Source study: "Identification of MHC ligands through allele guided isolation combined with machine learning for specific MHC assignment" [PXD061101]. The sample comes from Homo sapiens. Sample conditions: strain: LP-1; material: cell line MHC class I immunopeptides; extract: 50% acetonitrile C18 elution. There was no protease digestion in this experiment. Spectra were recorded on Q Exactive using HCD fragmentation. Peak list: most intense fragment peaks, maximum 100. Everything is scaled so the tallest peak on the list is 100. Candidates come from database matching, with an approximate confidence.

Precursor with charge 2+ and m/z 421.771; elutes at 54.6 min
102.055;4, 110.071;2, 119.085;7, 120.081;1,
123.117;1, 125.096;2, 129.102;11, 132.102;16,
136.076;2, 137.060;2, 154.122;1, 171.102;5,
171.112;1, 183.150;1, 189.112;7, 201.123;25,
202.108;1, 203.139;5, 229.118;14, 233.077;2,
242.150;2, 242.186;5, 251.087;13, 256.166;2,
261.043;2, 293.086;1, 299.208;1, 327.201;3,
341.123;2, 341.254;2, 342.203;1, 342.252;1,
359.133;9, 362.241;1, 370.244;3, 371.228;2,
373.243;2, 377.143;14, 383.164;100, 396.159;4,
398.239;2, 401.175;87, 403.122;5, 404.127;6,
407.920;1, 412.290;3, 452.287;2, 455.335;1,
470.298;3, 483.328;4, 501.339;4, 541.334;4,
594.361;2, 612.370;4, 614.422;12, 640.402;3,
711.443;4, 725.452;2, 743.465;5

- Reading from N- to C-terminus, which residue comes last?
  It is leucine or isoleucine (L/I).

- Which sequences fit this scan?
  1. VELKVAAL (90%)
2. VEIAKVAI (10%)
The evidence is split between these peptides.

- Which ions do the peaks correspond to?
  102.055 immonium E; 132.102 y1; 201.123 a2; 203.139 y2; 229.118 b2; 242.150 int. VAA; 256.166 y3-H2O; 299.208 int. KVA; 341.254 int. LKV; 342.203 b3; 370.244 int. KVAA; 371.228 int. ELK; 373.243 y4; 412.290 int. LKVA; 452.287 b4-H2O; 470.298 b4; 501.339 y5; 614.422 y6; 640.402 b6; 711.443 b7; 725.452 y7-H2O; 743.465 y7

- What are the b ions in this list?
  b2, b3, b4, b6 and b7.

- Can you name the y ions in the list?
  y1, y2, y4, y5, y6 and y7.

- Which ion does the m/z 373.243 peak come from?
  Peak at m/z 373.243, assigned y4: the last 4 residues (VAAL), charge 1+.

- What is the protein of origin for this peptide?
  Butyrophilin subfamily 3 member A1 (BTN3A1, O00481), residues 139 to 146 (not unique: other genes encoding it, 2).